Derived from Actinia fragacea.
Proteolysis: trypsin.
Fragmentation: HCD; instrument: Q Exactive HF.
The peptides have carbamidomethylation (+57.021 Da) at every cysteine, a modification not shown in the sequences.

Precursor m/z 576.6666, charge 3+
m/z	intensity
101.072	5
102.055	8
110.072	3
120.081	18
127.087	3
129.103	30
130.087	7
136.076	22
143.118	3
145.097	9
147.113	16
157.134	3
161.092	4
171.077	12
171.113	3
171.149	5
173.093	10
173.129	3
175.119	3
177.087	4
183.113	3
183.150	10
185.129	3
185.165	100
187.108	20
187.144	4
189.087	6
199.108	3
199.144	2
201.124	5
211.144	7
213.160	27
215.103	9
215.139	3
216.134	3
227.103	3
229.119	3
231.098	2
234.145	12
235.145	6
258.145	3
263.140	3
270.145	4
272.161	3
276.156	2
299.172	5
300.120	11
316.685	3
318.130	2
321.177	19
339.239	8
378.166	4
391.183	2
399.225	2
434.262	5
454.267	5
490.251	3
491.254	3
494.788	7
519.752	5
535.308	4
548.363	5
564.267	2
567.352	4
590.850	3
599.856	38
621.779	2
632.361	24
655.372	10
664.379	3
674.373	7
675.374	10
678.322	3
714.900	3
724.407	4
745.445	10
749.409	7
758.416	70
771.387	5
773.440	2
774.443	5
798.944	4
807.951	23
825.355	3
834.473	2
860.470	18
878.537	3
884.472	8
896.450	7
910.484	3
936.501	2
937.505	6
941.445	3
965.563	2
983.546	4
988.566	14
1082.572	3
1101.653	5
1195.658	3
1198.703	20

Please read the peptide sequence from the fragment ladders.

A precursor at m/z 576.6666 with charge 3+ means a neutral mass of 1726.978 Da.

y series | from C-terminus | start H2O + H+ (19.018):
y1 147.113: +128.095 = K
y2 234.145: +87.032 = S
y3 321.177: +87.032 = S
y4 434.262: +113.085 = L/I
y5 535.308: +101.046 = T
y6 632.361: +97.053 = P
y7 745.445: +113.084 = L/I
y8 860.470: +115.025 = D
y9 988.566: +128.096 = K
y10 1101.653: +113.087 = L/I
y11 1198.703: +97.050 = P
Final y -> MH+: 529.28 = residues not identified by this step

b series, N-terminal end first, starting from the mass of a proton (1.007):
b2 213.160: +212.153 = a gap consistent with L/I + V
b ion 983.546: +770.386 = residues not identified by this step

Given the precursor mass, the b ion at 213.160 and the y ion at 1198.703 break bonds that are 317.13 apart: a gap consistent with M + W

Together the steps give [212.153][317.13]PLKDLPTLSSK, with each open stretch written as its mass. L is written for L/I.

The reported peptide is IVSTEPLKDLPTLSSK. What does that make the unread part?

212.153 Da is IV, whose residues add up to 212.152.
317.13 Da is STE, whose residues add up to 317.122.
Its calculated mass is 1726.972 Da, and the precursor gives 1726.978.

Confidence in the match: very high, 99%
Annotation: 185.165 (a2+); 758.416 (y14++); 599.856 (y11++); 129.103 (y1-H2O+); 213.160 (b2+); 632.361 (y6+); 807.951 (y15++); 1198.703 (y11+); 187.108 (int(VS)); 321.177 (y3+); 860.470 (y8+); 147.113 (y1+); 988.566 (y9+); 234.145 (y2+); 171.077 (int(ST-H2O)); 300.120 (int(STE-H2O)); 655.372 (y12-H2O++); 183.150 (int(PL-CO)); 745.445 (y7+); 339.239 (int(PLK)); 102.055 (imm(E)); 130.087 (y1-NH3+); 211.144 (int(PL)); 749.409 (y14-H2O++); 494.788 (y9++); 189.087 (int(ST)); 434.262 (y4+); 1101.653 (y10+); 201.124 (int(LS)); 454.267 (int(PLKD)); 567.352 (int(PLKDL)); 535.308 (y5+); 798.944 (y15-H2O++); 161.092 (y3++); 187.144 (int(TL-CO)); 983.546 (b9+); 229.119 (int(DL)); 714.900 (y13++); 216.134 (y2-H2O+); 173.129 (int(LS-CO)); 316.685 (y6++); 664.379 (y12++); 590.850 (y11-H2O++); 227.103 (int(EP)); 199.108 (int(PT)); 215.139 (int(TL)); 171.113 (int(PT-CO)); 183.113 (int(LS-H2O)); 318.130 (int(STE)); 231.098 (int(TE)); 399.225 (int(PTLS))
Another precursor seems to contribute: DVYVALVDEK [z=2] - 215.103 (b2+); 276.156 (y2+); 378.166 (b3+); 391.183 (y3+); 490.251 (y4+); 674.373 (y6+); 773.440 (y7+); 936.501 (y8+)